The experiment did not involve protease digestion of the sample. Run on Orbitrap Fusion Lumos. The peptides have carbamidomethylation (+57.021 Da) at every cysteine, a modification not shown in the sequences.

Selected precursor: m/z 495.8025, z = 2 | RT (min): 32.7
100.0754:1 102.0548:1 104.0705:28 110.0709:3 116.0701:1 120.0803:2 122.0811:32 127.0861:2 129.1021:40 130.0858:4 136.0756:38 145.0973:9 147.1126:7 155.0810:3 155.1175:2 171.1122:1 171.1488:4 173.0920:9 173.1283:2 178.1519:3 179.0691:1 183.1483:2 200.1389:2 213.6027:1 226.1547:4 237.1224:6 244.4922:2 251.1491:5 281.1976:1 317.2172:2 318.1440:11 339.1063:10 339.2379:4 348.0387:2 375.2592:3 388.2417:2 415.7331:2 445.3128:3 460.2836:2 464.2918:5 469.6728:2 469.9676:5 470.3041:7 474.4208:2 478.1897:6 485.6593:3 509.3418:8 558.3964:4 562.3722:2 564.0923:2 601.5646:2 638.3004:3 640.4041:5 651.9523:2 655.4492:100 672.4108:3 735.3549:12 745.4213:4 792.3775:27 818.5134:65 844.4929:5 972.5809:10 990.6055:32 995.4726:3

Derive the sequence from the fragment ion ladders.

The precursor, m/z 495.8025 with charge state 2+, has neutral mass 989.590 Da.

Take water plus a proton (19.018) as the start and read the y series from the C-terminus:
y1 147.1126: +128.0948 = K
y3 317.2172: +170.1046 = perhaps A + V, or G + L/I (order unknown)
y4 445.3128: +128.0956 = K
y5 558.3964: +113.0836 = L/I
y6 655.4492: +97.0528 = P
y7 818.5134: +163.0642 = Y
Last y ion to whole peptide (MH+): 172.08 = perhaps A + T (order unknown)

Series: b; read from: N-terminus; start: a proton (1.007):
b2 173.0920: +172.0847 = perhaps A + T (order unknown)
b(n) 745.4213: +572.3293 = a gap, not read here
b(n) 844.4929: +99.0716 = V
Last b -> MH+ - H2O (whole peptide): 128.09 = K

Between the cleavages of b 745.4213 and y 317.2172, by the precursor mass: 71.03 = A

That gives <172.0847>YPLKAVK; these steps do not settle the rest. L = Leu or Ile.

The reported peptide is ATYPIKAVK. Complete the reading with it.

Gap 172.0847 -> AT (172.085)
Its calculated mass is 989.591 Da, and the precursor gives 989.590.

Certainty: 99%
Labelled peaks:
y1-H2O: 129.10
y1-NH3: 130.09
immonium Y: 136.08
a2: 145.10
y1: 147.11
b2-H2O: 155.08
AV internal: 171.11
b2: 173.09
KA internal: 200.14
y3: 317.22
b3-H2O: 318.14
PIK internal: 339.24
y4: 445.31
y8(2+): 460.28
PIKAV internal: 509.34
y5: 558.40
y6: 655.45
b7: 745.42
y7: 818.51
b8: 844.49